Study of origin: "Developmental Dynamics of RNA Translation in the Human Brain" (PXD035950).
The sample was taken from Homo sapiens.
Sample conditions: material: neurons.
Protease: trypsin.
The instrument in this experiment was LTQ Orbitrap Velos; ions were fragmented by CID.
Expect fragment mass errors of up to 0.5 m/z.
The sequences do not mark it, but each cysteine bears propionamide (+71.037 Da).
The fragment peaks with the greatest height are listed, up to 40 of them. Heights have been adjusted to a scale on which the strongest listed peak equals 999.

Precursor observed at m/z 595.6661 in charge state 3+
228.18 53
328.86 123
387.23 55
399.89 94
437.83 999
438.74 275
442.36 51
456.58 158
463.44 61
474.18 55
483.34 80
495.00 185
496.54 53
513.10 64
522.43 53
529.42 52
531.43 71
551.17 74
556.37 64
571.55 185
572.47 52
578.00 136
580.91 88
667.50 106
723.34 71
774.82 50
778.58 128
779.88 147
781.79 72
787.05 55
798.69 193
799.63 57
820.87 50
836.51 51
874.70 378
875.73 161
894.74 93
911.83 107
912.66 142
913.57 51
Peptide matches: {"INITELNLPQLEM(ox)LK": 0.98}
PTMs: oxidation on M13 | Chemical formula: C79H137N19O25S | From protein: Prefoldin subunit 5 (PFDN5, Q99471) | Residues: 5-19 | Organism: Homo sapiens | Cleavage: one end was not made by the enzyme
Assignments: {"y7(2+)": 437.83, "y7": 874.70, "b7": 798.69, "b5": 571.55, "y7 isotope": 875.73, "b8(2+)": 456.58, "y13(2+)": 779.88, "b8": 911.83, "b6-NH3": 667.50, "b7(2+)": 399.89, "y12(2+)": 723.34, "b7 isotope": 799.63, "b2": 228.18, "b5 isotope": 572.47, "b4": 442.36}